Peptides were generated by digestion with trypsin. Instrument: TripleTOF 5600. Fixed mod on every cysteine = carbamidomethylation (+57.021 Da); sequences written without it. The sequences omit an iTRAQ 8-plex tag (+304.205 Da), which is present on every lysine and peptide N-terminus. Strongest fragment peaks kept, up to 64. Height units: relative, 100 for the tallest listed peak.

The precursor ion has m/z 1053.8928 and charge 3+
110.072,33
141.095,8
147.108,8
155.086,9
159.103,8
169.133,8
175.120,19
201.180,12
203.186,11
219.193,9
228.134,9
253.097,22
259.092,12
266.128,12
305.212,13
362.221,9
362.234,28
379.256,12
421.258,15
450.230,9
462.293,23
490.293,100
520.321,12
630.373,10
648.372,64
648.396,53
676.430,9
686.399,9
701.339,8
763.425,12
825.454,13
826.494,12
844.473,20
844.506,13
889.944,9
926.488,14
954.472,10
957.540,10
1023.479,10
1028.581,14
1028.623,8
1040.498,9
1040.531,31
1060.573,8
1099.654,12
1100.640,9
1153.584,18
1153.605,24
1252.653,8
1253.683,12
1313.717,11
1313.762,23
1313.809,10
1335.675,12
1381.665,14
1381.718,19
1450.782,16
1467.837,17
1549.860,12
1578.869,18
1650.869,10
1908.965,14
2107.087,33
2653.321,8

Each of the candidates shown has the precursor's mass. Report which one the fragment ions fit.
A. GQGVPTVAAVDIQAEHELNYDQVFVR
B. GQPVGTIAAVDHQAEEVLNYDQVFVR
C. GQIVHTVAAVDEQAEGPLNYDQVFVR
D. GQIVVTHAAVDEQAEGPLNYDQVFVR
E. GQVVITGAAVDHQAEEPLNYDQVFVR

Select B (GQPVGTIAAVDHQAEEVLNYDQVFVR). Match counts for b and y ions: 12 for A, 20 for B, 11 for C, 11 for D and 11 for E.

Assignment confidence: 99%
Peak identities: b2 (490.29); y5 (648.37); immonium H (110.07); y8 (1040.53); b1 (362.23); y9 (1153.61); a2 (462.29); internal-DH (253.10); b6 (844.47); y11 (1381.72); y1 (175.12); b13 (1578.87); b12 (1450.78); y3 (421.26); y7 (926.49); b14++ (825.45); tag ion (305.21); y24++ (1335.68); y4 (520.32); b9 (1099.65); internal-EE (259.09); internal-HQ (266.13); b11 (1313.72); y8-NH3 (1023.48); internal-LN (228.13); y24-NH3 (2653.32); b18++ (1060.57); b8 (1028.62); y10 (1252.65)